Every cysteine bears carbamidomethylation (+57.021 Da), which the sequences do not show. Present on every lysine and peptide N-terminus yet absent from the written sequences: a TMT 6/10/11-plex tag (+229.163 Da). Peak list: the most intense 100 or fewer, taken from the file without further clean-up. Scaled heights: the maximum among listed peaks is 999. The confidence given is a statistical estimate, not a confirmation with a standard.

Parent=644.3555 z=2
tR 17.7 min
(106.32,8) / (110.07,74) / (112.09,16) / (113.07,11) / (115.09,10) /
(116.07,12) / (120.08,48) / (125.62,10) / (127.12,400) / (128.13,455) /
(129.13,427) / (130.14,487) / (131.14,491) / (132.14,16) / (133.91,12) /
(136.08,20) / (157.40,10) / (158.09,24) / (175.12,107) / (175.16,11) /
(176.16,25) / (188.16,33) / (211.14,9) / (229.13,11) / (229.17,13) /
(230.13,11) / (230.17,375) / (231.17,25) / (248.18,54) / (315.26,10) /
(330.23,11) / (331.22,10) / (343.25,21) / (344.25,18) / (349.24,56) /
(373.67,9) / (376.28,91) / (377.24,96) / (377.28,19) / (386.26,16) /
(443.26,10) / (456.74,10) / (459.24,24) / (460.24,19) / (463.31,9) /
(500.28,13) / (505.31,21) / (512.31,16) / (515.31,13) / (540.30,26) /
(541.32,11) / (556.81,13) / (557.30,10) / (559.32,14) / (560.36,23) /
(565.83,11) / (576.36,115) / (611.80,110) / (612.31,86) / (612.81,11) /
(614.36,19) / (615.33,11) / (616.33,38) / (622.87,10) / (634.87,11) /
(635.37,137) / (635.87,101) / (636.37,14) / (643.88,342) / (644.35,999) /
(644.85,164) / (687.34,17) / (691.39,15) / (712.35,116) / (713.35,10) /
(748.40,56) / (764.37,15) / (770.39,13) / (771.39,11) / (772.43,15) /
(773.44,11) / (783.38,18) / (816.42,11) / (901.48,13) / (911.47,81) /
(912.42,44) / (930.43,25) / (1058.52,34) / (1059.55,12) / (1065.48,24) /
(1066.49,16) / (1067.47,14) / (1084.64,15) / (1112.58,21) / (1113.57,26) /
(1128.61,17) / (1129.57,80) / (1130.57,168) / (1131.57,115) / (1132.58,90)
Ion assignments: y1 376.28 | y2 505.31 | y3 576.36 | y4 691.39 | y5 748.40 | y6 911.47 | b1 377.24 | b2 540.30 | b4 712.35 | b5 783.38 | b6 912.42 | y3-NH3 559.32 | a1 349.24 | a2 512.31 | precursor²⁺ 644.35 | imm(F) 120.08 | imm(Y) 136.08 | whole tag 230.17 | reporter 127.12 | reporter 128.13 | reporter 129.13 | reporter 130.14 | reporter 131.14 | reporter iso1 132.14 | whole tag iso1 231.17 | y1 iso1 377.28 | precursor²⁺ iso1 644.85 | b4 iso1 713.35
Candidate: FYGDAEK
Confidence: confident
Chemical formula: C54[13C]8H92N10[15N]2O17; Error: +4.0 ppm; Measured neutral mass: 1286.696 Da; Order not fixed by the main ion series: none

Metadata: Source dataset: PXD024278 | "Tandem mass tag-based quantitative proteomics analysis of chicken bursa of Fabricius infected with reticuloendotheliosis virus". Taxonomy: Gallus gallus. Bursa ground in liquid nitrogen, TCA/acetone precipitation, SDS lysis, trypsin digestion, TMT labelling and pooling, high-pH reversed-phase fractionation into 6 fractions; nanoLC (EASY-nLC 1000) Q Exactive Plus DDA. The digesting enzyme was trypsin. The measurements used Q Exactive Plus as the mass spectrometer and HCD for fragmentation.